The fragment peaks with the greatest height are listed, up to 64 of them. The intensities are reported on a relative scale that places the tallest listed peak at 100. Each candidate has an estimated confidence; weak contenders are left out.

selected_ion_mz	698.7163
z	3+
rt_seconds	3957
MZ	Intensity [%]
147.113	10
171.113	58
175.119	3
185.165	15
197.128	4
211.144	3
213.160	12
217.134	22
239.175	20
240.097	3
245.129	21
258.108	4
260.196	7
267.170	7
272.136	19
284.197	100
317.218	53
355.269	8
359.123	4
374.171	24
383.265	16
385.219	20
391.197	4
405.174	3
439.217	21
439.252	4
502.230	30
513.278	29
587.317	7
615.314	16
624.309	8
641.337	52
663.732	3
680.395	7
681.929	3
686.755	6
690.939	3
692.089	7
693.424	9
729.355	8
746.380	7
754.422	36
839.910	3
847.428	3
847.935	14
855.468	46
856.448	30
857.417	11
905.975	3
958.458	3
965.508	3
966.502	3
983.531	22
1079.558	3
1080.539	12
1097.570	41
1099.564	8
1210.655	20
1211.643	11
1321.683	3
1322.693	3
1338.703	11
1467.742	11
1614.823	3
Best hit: AVIVPFEQLNQTLQQIN[-17.0265]R
Conf.: 75%
What each peak is: 171.113 = b2, 175.119 = y1, 185.165 = int VI-CO, 197.128 = int VP, 213.160 = int VI, 217.134 = int PF-CO, 240.097 = int EQ-H2O, 245.129 = int PF, 258.108 = int EQ, 272.136 = y2, 284.197 = b3, 355.269 = a4, 374.171 = int PFE, 383.265 = b4, 385.219 = y3, 405.174 = int FEQ, 502.230 = int PFEQ, 513.278 = y4, 615.314 = int PFEQL, 624.309 = y5-NH3, 641.337 = y5, 729.355 = int PFEQLN, 754.422 = y6, 847.935 = y14-NH3²⁺, 855.468 = y7, 856.448 = y14²⁺, 905.975 = y15²⁺, 965.508 = y8-H2O, 966.502 = y8-NH3, 983.531 = y8, 1079.558 = y9-H2O, 1080.539 = y9-NH3, 1097.570 = y9, 1210.655 = y10, 1321.683 = y11-NH3, 1322.693 = y11-NH3 isotope, 1338.703 = y11, 1467.742 = y12, 1614.823 = y13

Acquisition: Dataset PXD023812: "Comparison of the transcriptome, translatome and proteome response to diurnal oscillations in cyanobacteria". The sample analysed here came from Synechocystis sp. PCC 6803 substr. GT-I. Experimental condition: strain: PCC 6803 substrain GT-I; material: cells; medium: BG-11; setting: turbidostat photobioreactor, artificial day-night light regime, 7% CO2. Protein digestion was performed with trypsin. Acquisition: HCD on Q Exactive HF.